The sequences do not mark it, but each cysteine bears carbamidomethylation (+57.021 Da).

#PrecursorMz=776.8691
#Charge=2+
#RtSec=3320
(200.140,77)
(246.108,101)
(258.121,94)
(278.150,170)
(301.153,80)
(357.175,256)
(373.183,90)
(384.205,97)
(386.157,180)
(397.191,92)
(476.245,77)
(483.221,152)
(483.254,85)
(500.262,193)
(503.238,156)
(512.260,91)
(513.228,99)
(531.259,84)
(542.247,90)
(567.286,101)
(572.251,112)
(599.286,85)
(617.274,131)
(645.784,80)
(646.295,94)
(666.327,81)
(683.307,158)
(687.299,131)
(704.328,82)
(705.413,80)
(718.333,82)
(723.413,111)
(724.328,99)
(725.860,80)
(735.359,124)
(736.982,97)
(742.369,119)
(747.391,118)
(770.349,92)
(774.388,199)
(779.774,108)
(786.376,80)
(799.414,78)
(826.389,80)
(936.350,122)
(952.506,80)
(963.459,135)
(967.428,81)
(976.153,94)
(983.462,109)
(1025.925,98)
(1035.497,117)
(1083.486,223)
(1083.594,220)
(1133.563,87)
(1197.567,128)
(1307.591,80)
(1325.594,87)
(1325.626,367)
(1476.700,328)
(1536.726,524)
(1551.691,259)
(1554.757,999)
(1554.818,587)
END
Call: NIELSDNTLQM[Oxidation]MK
Probability: 85%
Mods: oxidation on M11 | Elemental formula: C63H109N17O24S2 | Calculated monoisotopic mass: 1551.7273 Da | Bonds covered: 6 of 12 | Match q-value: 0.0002 | Protein's organism: Flavobacterium johnsoniae | Residues the ladder does not order: N1-I2, S5-N7, L9-M11, M12-K13
Fragment matches: 278.150 = y2 | 666.327 = y5 | 1083.486 = y9 | 542.247 = y9^2+ | 1325.594 = y11 | 357.175 = b3 | 786.376 = b7 | 1307.591 = y11-18 | 983.462 = b9-17 | 200.140 = a2

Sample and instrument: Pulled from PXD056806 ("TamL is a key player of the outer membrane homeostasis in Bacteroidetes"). The sample originates from Flavobacterium johnsoniae. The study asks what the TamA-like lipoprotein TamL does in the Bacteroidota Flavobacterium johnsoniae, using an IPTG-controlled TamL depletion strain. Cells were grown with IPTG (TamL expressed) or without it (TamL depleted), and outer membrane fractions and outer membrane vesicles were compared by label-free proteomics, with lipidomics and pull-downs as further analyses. The sample: medium: CYE medium. Proteolysis was carried out with trypsin. The measurements were made on timsTOF Pro.